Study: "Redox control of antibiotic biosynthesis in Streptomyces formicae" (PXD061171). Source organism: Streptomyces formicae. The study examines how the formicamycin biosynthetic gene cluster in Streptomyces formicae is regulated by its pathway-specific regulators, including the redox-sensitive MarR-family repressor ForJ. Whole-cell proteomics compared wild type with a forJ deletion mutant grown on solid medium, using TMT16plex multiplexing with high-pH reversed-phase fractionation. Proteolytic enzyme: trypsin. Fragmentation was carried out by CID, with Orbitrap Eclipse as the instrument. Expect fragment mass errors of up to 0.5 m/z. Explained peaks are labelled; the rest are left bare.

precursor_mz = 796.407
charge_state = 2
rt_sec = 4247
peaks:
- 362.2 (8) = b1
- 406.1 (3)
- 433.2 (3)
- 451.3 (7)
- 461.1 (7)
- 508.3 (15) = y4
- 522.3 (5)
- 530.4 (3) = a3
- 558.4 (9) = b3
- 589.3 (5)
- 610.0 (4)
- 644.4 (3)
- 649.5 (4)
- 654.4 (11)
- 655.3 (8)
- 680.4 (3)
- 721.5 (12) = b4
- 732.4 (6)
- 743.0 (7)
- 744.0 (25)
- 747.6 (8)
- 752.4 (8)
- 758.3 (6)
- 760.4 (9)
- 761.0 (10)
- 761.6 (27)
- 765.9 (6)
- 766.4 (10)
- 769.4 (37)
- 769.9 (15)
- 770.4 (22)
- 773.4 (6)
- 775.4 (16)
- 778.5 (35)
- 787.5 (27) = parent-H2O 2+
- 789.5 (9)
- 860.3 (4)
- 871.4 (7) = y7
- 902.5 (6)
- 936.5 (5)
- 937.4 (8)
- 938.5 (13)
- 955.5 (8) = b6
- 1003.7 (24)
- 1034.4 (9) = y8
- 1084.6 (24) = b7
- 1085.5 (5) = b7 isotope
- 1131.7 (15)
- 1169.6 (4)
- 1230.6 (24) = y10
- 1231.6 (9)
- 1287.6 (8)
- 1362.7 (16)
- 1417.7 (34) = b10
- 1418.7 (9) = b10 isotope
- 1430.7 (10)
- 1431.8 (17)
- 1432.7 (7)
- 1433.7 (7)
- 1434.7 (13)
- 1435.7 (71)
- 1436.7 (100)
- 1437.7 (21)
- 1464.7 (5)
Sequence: [+304.2071]-GPVYAYEFADR
Confidence: 99%
Modified residues: a TMTpro tag on the N-terminus | Molecular formula: C68[13C]7H107N15[15N]2O21 | Source protein: Carboxylic ester hydrolase (KY5_1019c, A0A291Q3G6) | Location: 420-430 | Organism: Streptomyces formicae | Observed mass: 1590.799 Da